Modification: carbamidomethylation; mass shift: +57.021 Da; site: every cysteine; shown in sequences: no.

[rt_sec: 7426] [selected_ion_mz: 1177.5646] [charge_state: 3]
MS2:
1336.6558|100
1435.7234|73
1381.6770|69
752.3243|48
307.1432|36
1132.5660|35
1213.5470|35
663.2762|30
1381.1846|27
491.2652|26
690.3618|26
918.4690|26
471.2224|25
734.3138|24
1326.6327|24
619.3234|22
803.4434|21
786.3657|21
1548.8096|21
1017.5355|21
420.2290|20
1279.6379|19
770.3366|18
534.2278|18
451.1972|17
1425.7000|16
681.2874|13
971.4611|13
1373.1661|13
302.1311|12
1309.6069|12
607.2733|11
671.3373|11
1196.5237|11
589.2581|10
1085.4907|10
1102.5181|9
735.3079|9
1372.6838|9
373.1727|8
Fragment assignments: 307.1432 = y2 | 373.1727 = internal ATEA | 420.2290 = y3 | 471.2224 = internal PPFE | 491.2652 = y4 | 589.2581 = b6-H2O | 607.2733 = b6 | 619.3234 = y5 | 671.3373 = internal PPFESI | 690.3618 = y6 | 752.3243 = b7-H2O | 770.3366 = b7 | 803.4434 = y7 | 918.4690 = y8 | 1017.5355 = y9 | 1132.5660 = y10 | 1279.6379 = y11 | 1336.6558 = y12 | 1381.1846 = y25++ | 1381.6770 = y25++ M+1 | 1435.7234 = y13 | 1548.8096 = y14
Proposed peptides:
  FATEASYPPFESIDANNQIVGFDVDLAQALCK [90%]
Modified residues: only the fixed ones
Elemental formula: C158H236N38O52S
Calculated monoisotopic mass: 3529.6712 Da
Precursor error: +0.2 ppm
Intensity explained: 70%
Bonds covered: 15 of 31
Residues the ladder does not order: F1-S6, P8-Q18, C31-K32

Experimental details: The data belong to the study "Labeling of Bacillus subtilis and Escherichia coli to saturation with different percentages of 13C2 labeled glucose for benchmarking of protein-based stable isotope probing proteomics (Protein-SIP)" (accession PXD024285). Species listed for the study: Escherichia coli and Bacillus subtilis subsp. subtilis 6051-HGW. Recorded for this sample: strain: K12; material: cells; medium: M9 minimal medium with glucose; treatment: glucose-2-13C labeling; dose: 0% 13C2 glucose (natural abundance). The peptides come from proteins digested with trypsin. The spectra come from Q Exactive Plus, and fragmentation was by HCD.